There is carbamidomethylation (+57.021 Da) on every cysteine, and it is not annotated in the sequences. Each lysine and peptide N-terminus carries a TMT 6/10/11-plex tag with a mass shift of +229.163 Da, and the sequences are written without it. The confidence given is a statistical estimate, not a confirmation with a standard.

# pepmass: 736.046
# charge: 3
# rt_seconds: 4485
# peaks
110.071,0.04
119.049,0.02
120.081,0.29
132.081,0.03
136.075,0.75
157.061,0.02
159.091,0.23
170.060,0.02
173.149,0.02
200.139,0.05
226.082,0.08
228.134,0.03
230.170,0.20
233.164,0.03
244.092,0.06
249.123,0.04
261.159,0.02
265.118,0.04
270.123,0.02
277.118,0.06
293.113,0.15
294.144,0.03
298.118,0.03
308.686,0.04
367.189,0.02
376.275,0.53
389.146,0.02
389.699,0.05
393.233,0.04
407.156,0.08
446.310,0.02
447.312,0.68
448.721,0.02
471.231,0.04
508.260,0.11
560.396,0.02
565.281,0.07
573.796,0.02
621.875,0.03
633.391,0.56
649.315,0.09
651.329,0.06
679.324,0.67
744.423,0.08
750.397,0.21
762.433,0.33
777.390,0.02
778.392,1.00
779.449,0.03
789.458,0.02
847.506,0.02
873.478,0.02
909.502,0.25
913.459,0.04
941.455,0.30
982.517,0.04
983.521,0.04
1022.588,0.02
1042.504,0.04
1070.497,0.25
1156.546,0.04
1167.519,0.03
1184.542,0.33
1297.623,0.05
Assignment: YDGNVYENLFEWAK (confident, 99%)
Chemical formula: C98[13C]8H150N20[15N]2O29 | Share of listed intensity explained: 91% | Bonds covered: 13 of 13
Matched peaks:
m/z 120.081: imm F
m/z 136.075: imm Y
m/z 159.091: imm W
m/z 200.139: int. NL-28
m/z 226.082: int. EN-18
m/z 228.134: int. NL
m/z 230.170: tag ion
m/z 233.164: int. LF-28
m/z 244.092: int. EN
m/z 249.123: int. FE-28
m/z 261.159: int. LF
m/z 265.118: int. YE-28
m/z 277.118: int. FE
m/z 293.113: int. YE
m/z 308.686: y3-17^2
m/z 376.275: y1
m/z 389.146: int. YEN-18
m/z 393.233: b1
m/z 407.156: int. YEN
m/z 447.312: y2
m/z 508.260: b2
m/z 565.281: b3
m/z 633.391: y3
m/z 651.329: a4
m/z 679.324: b4
m/z 744.423: y4-18
m/z 750.397: a5
m/z 762.433: y4
m/z 778.392: b5
m/z 909.502: y5
m/z 913.459: a6
m/z 941.455: b6
m/z 1022.588: y6
m/z 1042.504: a7
m/z 1070.497: b7
m/z 1156.546: a8
m/z 1167.519: b8-17
m/z 1184.542: b8
m/z 1297.623: b9

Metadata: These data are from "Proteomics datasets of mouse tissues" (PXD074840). Taxonomy: Mus musculus. Digestion was done with trypsin. Peptides were fragmented with HCD and the spectra were recorded on Orbitrap Exploris 240.